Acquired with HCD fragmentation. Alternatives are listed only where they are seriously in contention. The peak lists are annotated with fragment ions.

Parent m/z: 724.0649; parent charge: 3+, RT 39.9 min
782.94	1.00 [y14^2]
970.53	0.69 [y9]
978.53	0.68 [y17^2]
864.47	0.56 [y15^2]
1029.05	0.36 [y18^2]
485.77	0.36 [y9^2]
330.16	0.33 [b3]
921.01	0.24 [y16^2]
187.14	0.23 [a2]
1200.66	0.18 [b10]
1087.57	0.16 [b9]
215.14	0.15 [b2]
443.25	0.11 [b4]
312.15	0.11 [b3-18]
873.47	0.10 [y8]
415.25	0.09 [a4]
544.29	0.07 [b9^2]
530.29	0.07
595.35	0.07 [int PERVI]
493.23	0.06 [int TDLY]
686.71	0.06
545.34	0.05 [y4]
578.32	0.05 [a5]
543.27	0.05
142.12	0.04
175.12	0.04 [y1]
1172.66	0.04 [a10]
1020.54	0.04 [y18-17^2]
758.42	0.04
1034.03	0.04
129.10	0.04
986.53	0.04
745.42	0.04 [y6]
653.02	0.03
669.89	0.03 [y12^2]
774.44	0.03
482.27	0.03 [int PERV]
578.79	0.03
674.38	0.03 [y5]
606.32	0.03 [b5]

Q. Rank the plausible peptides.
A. LTDLYPERVIPGAAEKIER, 0.99

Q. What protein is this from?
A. Septin-2 (SEPTIN2, Q15019), residues 59 to 77.

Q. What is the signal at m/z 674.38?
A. m/z 674.38 represents y5, namely the last 5 residues (EKIER), charge 1+.